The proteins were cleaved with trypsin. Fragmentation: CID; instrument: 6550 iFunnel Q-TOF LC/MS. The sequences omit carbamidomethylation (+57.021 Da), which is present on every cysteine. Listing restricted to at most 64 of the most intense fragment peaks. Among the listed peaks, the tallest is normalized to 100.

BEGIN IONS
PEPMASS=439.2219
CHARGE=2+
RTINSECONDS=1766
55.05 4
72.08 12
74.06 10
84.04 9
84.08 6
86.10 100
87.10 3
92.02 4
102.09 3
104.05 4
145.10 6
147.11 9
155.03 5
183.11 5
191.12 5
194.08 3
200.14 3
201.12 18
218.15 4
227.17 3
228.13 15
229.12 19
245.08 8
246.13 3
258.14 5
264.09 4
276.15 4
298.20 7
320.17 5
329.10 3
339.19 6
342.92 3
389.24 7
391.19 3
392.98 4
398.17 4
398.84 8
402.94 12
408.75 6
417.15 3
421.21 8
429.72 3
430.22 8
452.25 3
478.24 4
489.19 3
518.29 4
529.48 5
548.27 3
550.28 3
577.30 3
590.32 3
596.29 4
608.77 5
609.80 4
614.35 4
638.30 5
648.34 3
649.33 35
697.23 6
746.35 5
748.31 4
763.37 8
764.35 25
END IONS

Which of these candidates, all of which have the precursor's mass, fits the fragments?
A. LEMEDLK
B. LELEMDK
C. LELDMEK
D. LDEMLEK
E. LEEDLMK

Answer: D, LDEMLEK. The b and y ion matches total 2 for A, 2 for B, 3 for C, 7 for D and 2 for E.

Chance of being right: 0.95
Fragment matches: y1 (147.11), y2 (276.15), y3 (389.24), y5 (649.33), y6 (764.35), b2 (229.12), b4 (489.19), y2-H2O (258.14), y6-H2O (746.35), a2 (201.12), int. DE (245.08), immonium K-NH3 (84.08), immonium L/I (86.10), immonium M (104.05)